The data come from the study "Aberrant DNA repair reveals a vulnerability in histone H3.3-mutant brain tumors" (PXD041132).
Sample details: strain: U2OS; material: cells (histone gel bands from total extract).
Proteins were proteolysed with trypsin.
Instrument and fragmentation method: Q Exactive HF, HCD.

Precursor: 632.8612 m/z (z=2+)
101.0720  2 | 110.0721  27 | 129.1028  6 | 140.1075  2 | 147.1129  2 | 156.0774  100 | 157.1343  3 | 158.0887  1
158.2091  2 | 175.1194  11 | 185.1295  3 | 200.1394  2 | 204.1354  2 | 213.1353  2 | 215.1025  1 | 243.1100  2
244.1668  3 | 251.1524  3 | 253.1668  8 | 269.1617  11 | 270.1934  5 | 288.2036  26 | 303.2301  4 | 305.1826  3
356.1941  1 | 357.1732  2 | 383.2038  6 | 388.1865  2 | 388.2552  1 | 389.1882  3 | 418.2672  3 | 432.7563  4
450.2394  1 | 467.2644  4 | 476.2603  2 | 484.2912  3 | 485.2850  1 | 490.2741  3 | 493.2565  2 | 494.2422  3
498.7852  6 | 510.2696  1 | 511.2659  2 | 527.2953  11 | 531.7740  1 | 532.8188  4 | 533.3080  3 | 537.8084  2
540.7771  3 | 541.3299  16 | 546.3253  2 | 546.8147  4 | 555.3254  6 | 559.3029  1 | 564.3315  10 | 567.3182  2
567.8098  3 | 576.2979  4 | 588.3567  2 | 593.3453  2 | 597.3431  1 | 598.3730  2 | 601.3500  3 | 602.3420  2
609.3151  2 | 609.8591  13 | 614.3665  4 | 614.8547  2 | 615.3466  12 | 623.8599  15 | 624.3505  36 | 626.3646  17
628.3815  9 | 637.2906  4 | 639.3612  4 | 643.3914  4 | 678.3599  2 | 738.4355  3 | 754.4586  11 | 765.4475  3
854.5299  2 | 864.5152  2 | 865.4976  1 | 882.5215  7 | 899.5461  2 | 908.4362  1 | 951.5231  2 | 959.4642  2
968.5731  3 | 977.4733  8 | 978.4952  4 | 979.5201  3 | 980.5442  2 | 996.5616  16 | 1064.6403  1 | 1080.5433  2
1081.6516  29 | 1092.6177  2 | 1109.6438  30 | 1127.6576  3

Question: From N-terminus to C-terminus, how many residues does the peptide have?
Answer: A total of 10 residues.

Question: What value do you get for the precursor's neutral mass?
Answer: Computed: 1263.708 Da. Method: (m/z − 1.00728) × 2.

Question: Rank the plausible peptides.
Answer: LRQEVKQNLH (99%)

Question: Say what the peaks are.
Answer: 101.0720 -> imm Q | 110.0721 -> imm H | 156.0774 -> y1 | 243.1100 -> internal-QN | 251.1524 -> y2-18 | 253.1668 -> b2-17 | 269.1617 -> y2 | 270.1934 -> b2 | 356.1941 -> internal-QNL | 383.2038 -> y3 | 432.7563 -> b7-18^2 | 484.2912 -> internal-KQNL | 490.2741 -> b8-17^2 | 493.2565 -> y4-18 | 494.2422 -> y4-17 | 498.7852 -> b8^2 | 510.2696 -> b4-17 | 511.2659 -> y4 | 527.2953 -> b4 | 546.3253 -> b9-18^2 | 546.8147 -> b9-17^2 | 555.3254 -> b9^2 | 567.3182 -> y9-18^2 | 567.8098 -> y9-17^2 | 598.3730 -> a5 | 623.8599 -> precursor-18^2 | 624.3505 -> precursor-17^2 | 626.3646 -> b5 | 639.3612 -> y5 | 738.4355 -> y6 | 754.4586 -> b6 | 864.5152 -> b7-18 | 865.4976 -> b7-17 | 882.5215 -> b7 | 968.5731 -> a8 | 978.4952 -> y8-17 | 996.5616 -> b8 | 1081.6516 -> a9 | 1092.6177 -> b9-17 | 1109.6438 -> b9

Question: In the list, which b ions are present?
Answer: b2, b4, b5, b6, b7, b8 and b9.